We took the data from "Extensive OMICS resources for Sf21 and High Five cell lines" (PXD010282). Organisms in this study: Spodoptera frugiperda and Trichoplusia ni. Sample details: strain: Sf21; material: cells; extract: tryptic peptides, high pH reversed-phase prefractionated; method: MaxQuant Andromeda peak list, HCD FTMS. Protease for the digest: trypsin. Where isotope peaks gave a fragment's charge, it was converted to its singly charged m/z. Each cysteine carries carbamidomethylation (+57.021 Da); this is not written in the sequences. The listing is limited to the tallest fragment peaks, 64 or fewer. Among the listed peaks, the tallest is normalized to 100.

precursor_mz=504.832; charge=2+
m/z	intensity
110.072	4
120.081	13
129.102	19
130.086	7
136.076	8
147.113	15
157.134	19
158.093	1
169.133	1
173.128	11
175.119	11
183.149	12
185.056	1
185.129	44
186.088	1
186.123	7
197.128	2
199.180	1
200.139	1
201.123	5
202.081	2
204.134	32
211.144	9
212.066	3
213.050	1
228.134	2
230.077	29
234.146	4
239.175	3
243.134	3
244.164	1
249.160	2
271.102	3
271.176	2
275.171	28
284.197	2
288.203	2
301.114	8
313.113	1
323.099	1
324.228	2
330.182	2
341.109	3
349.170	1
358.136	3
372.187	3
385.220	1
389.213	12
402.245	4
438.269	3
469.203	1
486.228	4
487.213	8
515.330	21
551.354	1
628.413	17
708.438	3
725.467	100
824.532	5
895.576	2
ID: LAVPLLNIR [0.99]
Molecular formula: C47H85N13O11 | Monoisotopic mass: 1007.6492 Da | Backbone bonds with an ion: 8 of 8 | Precursor neutral mass: 1007.649 Da | Residues whose order the peaks leave open: none
Peak assignments: a(2) 157.134 | y(1)-NH3 158.093 | int VP-CO 169.133 | y(1) 175.119 | int PL-CO 183.149 | b(2) 185.129 | int VP 197.128 | int LN-CO 200.139 | int PL 211.144 | int LN 228.134 | y(2)-NH3 271.176 | b(3) 284.197 | y(2) 288.203 | int PLL 324.228 | y(3)-NH3 385.220 | y(3) 402.245 | int PLLN 438.269 | y(4) 515.330 | int PLLNI 551.354 | y(5) 628.413 | y(6)-NH3 708.438 | y(6) 725.467 | y(7) 824.532 | y(8) 895.576